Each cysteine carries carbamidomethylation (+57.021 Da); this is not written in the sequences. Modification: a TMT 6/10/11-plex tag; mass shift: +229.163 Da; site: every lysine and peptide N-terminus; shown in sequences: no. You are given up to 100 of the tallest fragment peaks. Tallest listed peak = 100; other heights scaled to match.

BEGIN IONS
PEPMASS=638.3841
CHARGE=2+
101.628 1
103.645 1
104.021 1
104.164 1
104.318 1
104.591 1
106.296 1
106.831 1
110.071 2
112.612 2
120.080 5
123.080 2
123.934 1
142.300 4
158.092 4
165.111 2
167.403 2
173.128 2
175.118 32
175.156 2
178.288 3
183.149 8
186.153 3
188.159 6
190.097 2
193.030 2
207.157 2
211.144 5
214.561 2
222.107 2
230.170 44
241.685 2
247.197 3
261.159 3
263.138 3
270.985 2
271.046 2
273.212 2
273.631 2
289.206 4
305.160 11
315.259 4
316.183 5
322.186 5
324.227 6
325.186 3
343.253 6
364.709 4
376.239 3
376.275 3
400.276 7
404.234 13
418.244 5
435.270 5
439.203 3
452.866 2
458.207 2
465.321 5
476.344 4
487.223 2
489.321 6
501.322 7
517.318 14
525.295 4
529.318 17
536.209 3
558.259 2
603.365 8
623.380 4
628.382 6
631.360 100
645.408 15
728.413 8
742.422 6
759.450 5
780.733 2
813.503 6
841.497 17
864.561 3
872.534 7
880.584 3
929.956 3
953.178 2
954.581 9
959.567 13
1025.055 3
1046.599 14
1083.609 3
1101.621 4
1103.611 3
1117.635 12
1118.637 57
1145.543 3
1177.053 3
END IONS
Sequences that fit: {"SSLNPILFR": "very high"}
Theoretical neutral mass: 1274.7550 Da; Mass error: -1.0 ppm; Protein: Dolichyl-diphosphooligosaccharide--protein glycosyltransferase 48 kDa subunit (Ddost, O54734); Protein positions: 175-183; Residues whose order the peaks leave open: none
Ion assignments: 175.118 y1, 322.186 y2, 435.270 y3, 645.408 y5, 759.450 y6, 872.534 y7, 959.567 y8, 404.234 b2, 517.318 b3, 631.360 b4, 728.413 b5, 841.497 b6, 954.581 b7, 158.092 y1-NH3, 305.160 y2-NH3, 418.244 y3-NH3, 628.382 y5-NH3, 742.422 y6-NH3, 289.206 a1, 376.239 a2, 489.321 a3, 603.365 a4, 813.503 a6, 183.149 internal PI-CO, 211.144 internal PI, 261.159 internal LF, 324.227 internal PIL, 325.186 internal LNP, 120.080 imm F, 230.170 tag ion

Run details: Species sampled: Mus musculus. The digestion used trypsin. Mass spectrometer used: Orbitrap Fusion Lumos.